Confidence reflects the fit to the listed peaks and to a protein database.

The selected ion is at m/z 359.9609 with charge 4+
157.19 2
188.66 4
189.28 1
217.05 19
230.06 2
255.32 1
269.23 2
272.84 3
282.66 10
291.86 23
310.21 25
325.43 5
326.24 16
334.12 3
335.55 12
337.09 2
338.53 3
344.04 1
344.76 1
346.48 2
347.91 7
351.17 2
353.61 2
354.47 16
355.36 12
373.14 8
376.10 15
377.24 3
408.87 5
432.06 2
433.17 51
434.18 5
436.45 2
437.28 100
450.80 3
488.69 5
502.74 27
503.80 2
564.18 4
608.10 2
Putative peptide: [TMT6plex]-LGHAHAGMGK[TMT6plex], 0.98
Formula: C57[13C]8H107N17[15N]2O15S | Matched intensity: 75% | Backbone bonds with an ion: 6 of 9 | Protein: Synapsin-3 (Syn3, Q8JZP2) | Protein positions: 248-257 | Taxon: Mus musculus | Neutral mass: 1435.814 Da
Fragment matches:
188.66 y1++
217.05 y2++
269.23 b3++
282.66 y3++
291.86 b7+++
335.55 b8+++
354.47 b9+++
373.14 b5++
376.10 y1
377.24 y1 isotope
408.87 b6++
433.17 y2
434.18 y2 isotope
437.28 b7++
450.80 y7++
502.74 b8++
564.18 y3

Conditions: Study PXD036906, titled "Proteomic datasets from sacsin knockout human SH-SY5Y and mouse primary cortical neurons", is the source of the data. The specimen is from Mus musculus. Digest: trypsin. The fragmentation method was CID. The fragment scans are low resolution (about ±0.5 m/z).